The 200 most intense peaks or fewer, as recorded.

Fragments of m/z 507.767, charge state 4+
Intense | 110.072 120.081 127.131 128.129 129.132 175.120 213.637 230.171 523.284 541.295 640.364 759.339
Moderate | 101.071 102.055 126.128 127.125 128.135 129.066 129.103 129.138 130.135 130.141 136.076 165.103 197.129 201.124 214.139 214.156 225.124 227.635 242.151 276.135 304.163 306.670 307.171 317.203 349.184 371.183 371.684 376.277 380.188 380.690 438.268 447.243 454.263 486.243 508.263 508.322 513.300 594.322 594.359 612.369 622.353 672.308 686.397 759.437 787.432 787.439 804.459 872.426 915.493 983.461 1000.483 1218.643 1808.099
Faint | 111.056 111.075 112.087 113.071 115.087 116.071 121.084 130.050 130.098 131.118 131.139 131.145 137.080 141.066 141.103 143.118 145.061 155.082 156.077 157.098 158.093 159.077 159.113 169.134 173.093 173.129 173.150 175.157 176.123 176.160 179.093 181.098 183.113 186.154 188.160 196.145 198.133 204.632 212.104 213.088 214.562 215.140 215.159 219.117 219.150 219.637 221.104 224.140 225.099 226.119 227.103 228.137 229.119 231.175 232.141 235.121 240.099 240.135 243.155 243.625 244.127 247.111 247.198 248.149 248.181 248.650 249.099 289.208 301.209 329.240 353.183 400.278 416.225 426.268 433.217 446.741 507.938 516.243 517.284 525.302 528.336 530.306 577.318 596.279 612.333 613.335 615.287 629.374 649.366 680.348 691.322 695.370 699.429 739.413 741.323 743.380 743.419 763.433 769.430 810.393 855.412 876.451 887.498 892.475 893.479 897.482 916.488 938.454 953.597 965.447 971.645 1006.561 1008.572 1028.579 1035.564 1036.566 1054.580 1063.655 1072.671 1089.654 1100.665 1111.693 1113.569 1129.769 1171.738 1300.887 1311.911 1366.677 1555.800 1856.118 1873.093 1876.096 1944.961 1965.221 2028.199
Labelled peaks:
101.071 imm(Q)
102.055 imm(E)
110.072 imm(H)
111.075 imm(H) 13C
112.087 imm(R-NH3)
120.081 imm(F)
121.084 imm(F) 13C
126.128 reporter ion
127.125 reporter ion
127.131 reporter ion
128.129 reporter ion
128.135 reporter ion
129.132 reporter ion
129.138 reporter ion
130.135 reporter ion
130.141 reporter ion
131.139 reporter ion
131.145 reporter ion
145.061 internal-SG
158.093 y1-NH3
173.129 internal-IS-CO
175.120 y1
176.123 y1 13C
183.113 internal-IS-H2O
201.124 internal-IS
214.156 internal-QL-CO
215.159 internal-QL-CO 13C
225.099 internal-HS
227.635 b2^2+
228.137 b2^2+ 13C
230.171 cleaved tag
231.175 cleaved tag 13C
242.151 internal-QL
243.155 internal-QL 13C
243.625 y4^2+
244.127 y4^2+ 13C
276.135 internal-FQ
289.208 a1
317.203 b1
349.184 y3
426.268 a2
454.263 b2
486.243 y4
513.300 a3
523.284 b3-H2O
541.295 b3
612.369 a4
615.287 y5
622.353 b4-H2O
640.364 b4
672.308 y6
741.323 y7-H2O
759.339 y7
759.437 a5
769.430 b5-H2O
787.432 b5
872.426 y8
887.498 a6
897.482 b6-H2O
915.493 b6
916.488 b6 13C
983.461 y9-NH3
1000.483 y9
1028.579 b7
1113.569 y10
First choice: [+229.1629]-SHSVFQLQISGEHSSR [very strong]
Elemental formula: C84[13C]4H139N26[15N]O28; Theoretical neutral mass: 2027.0387 Da; Explained intensity: 62%; Backbone bonds with an ion: 14 of 15; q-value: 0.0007; Source protein: Kinesin-like protein KIFC1 (KIFC1, Q9BW19); Protein positions: 538-553; Organism: Homo sapiens

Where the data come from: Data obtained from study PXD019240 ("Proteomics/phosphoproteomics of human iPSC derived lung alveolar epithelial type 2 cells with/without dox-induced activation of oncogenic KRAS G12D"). Sample origin: Homo sapiens. Conditions of this sample: strain: iPSC line with NKX2-1 GFP and SFTPC tdTomato reporters; material: iPSC-derived alveolar epithelial type 2 cells; genotype: doxycycline-inducible KRAS G12D in AAVS1; extract: whole proteome; tmt mix: doxycycline vs vehicle. Enzyme used for proteolysis: trypsin. Mass spectrometer: Q Exactive HF-X. Where isotope peaks gave a fragment's charge, it was converted to its singly charged m/z.